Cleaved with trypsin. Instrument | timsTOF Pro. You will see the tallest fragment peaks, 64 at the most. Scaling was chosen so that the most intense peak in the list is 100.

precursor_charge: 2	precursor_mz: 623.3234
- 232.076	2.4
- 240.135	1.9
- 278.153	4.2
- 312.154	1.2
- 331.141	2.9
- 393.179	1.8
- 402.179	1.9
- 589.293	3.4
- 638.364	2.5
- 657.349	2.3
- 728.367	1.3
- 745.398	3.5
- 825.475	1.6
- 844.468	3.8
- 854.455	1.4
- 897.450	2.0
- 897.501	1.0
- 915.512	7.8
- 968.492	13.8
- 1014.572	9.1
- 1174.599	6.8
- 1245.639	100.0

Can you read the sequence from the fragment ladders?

The precursor ion at m/z 623.3234 carries charge 2+, so its neutral mass is 1244.632 Da.

y series read C-terminus first; origin at water plus a proton (19.018):
y2 278.153: +259.135 = possibly K + M
y3 393.179: +115.026 = D
y5 589.293: +196.114 = possibly P + V
y6 745.398: +156.105 = R
y7 844.468: +99.070 = V
y8 915.512: +71.044 = A
y9 1014.572: +99.060 = V
y10 1174.599: +160.027 = C(+57.02)
MH+ minus the last y ion: 71.04 = A

Reading from the N-terminal end, the b series starts at a proton (1.007):
b2 232.076: +231.069 = possibly A + C(+57.02)
b3 331.141: +99.065 = V
b4 402.179: +71.038 = A
b6 657.349: +255.170 = possibly R + V
b(n) 968.492: +311.143 = a gap, not read here
Remainder from the last b ion to MH+ minus water: 259.14 = possibly K + M

Reading, N- to C-terminus: AC(+57.02)VAVR[gap 196.114]D[gap 259.135] (unresolved stretches are given as masses).

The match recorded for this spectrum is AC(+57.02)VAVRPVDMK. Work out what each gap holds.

PV weighs 196.121, for the gap of 196.114.
MK weighs 259.135, for the gap of 259.135.
Total: 1244.637 Da calculated, 1244.632 Da from the precursor.

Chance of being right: 99%
Fragment annotation: p at 1245.639 | b9 at 968.492 | y9 at 1014.572 | y8 at 915.512 | y10 at 1174.599 | y2 at 278.153 | y7 at 844.468 | y6 at 745.398 | y5 at 589.293 | b3 at 331.141 | b2 at 232.076 | b6 at 657.349 | b4 at 402.179 | y3 at 393.179 | y6-NH3 at 728.367 | internal PVD at 312.154 | y8-H2O at 897.501